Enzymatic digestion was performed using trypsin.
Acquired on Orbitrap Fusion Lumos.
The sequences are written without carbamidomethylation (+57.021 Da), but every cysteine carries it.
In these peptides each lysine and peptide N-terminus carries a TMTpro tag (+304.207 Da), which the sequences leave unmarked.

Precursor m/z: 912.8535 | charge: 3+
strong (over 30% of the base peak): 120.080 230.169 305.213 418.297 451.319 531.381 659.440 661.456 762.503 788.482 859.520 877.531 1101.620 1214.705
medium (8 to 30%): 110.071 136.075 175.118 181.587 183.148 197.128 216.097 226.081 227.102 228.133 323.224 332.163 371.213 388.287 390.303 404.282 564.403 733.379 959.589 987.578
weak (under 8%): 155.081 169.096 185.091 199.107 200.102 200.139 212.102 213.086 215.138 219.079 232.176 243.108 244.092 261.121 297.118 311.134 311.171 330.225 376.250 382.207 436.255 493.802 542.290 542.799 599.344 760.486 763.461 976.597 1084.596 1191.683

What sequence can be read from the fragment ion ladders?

Precursor m/z 912.8535 at 3+ works out to 2735.539 Da neutral mass.

y-ion ladder, read starting at the C-terminus, from H2O plus a proton (19.018):
y1 451.319: +432.301 = K(+304.21)
y2 564.403: +113.084 = L/I
y3 661.456: +97.053 = P
y4 762.503: +101.047 = T
y5 877.531: +115.028 = D
y6 976.597: +99.066 = V
y8 1191.683: +215.086 = perhaps N + T, or Q + S (order unknown)
What remains between the final y ion and the whole peptide (MH+)? 1544.86 = residues not identified by this step

b ions in order from the N-terminus, measured from a proton (1.007):
b1 418.297: +417.290 = L/I with the terminal +304.21
b2 531.381: +113.084 = L/I
b3 659.440: +128.059 = Q
b4 788.482: +129.042 = E
b5 859.520: +71.038 = A
b6 987.578: +128.058 = Q
b7 1101.620: +114.042 = N
b8 1214.705: +113.085 = L/I

The complement of y 1191.683 lies 331.17 from b 1214.705: residues not identified by this step

From these steps alone: LLQEAQNL<gap 331.17><gap 215.086>VDTPLK. Leu and Ile weigh the same, so both are written L.

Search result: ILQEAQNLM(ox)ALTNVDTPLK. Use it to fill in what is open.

M(ox)AL accounts for the 331.17 gap (calc. 331.157).
TN accounts for the 215.086 gap (calc. 215.091).
Total: 2735.539 Da calculated, 2735.539 Da from the precursor.

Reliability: 0.99
Peak labels:
y1 451.319
y2 564.403
y3 661.456
y4 762.503
y5 877.531
y6 976.597
y8 1191.683
b1 418.297
b2 531.381
b3 659.440
b4 788.482
b5 859.520
b6 987.578
b7 1101.620
b8 1214.705
b7-NH3 1084.596
a1 390.303
a4 760.486
a6 959.589
internal-LT-H2O 197.128
internal-TP 199.107
internal-AQ 200.102
internal-NL-CO 200.139
internal-LT 215.138
internal-TN 216.097
internal-M(ox)A 219.079
internal-NL 228.133
internal-QN 243.108
internal-LM(ox)A 332.163
whole tag 305.213